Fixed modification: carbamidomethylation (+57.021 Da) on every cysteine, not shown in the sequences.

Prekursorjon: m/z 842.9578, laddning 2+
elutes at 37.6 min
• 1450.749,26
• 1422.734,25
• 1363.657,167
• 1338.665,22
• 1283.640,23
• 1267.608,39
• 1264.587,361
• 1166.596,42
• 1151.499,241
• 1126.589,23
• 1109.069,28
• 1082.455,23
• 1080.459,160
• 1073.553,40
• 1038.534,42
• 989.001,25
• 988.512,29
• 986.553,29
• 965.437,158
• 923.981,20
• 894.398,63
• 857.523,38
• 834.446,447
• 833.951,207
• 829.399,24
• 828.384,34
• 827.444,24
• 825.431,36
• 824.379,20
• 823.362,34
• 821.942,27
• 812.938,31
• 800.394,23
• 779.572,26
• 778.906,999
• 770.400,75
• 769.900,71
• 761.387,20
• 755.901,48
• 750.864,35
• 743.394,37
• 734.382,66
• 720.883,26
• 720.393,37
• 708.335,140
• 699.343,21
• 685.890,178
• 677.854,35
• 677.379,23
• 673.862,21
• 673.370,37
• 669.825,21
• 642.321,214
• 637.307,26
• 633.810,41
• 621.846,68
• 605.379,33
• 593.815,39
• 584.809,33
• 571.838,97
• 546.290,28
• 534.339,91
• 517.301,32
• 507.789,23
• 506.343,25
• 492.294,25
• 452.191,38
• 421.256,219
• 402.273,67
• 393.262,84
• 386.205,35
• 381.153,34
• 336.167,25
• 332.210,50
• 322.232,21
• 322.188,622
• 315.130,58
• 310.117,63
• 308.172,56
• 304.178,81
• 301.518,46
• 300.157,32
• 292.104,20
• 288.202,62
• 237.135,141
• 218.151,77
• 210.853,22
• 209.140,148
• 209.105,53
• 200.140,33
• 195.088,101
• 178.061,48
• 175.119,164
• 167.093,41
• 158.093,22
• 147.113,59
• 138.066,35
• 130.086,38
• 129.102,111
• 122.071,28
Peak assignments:
m/z 147.113: y1 +K
m/z 218.151: y2 +A
m/z 402.273: y4 +AL
m/z 517.301: y5 +D
m/z 857.523: y8 +ALR
m/z 986.553: y9 +E
m/z 571.838: y10²⁺ +R
m/z 685.890: y12²⁺ +VE
m/z 743.394: y13²⁺ +D
m/z 315.130: b4
m/z 699.343: b7 +VER
m/z 828.384: b8 +E
m/z 584.809: b11²⁺ +ALR
m/z 1283.640: b12 +D
m/z 642.321: b12²⁺
m/z 734.382: b14²⁺ +AL
m/z 769.900: b15²⁺ +A
m/z 129.102: y1-H2O
m/z 130.086: y1-NH3
m/z 200.140: y2-H2O
m/z 677.379: y12-NH3²⁺
m/z 770.400: y14-NH3²⁺
m/z 633.810: b12-NH3²⁺
m/z 1450.749: b14-NH3
m/z 761.387: b15-NH3²⁺
m/z 800.394: a8
m/z 833.951: precursor-H2O²⁺
m/z 834.446: precursor-NH3²⁺
m/z 300.157: internal DAL
Candidates: {"AGADVEREALRDALAK": "very strong, 99%"}
Modifications: none
Error: +6.3 ppm
Explained intensity: 28%
Backbone bonds with an ion: 9 of 15
Residues whose order the peaks leave open: A1-A3, V5-E6, A9-R11, A13-L14

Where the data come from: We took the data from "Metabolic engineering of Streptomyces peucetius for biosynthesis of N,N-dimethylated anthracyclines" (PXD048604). Taxon: Streptomyces peucetius subsp. caesius. Peptides were produced with trypsin as the protease. Fragment spectra were generated by HCD and measured on Q Exactive HF.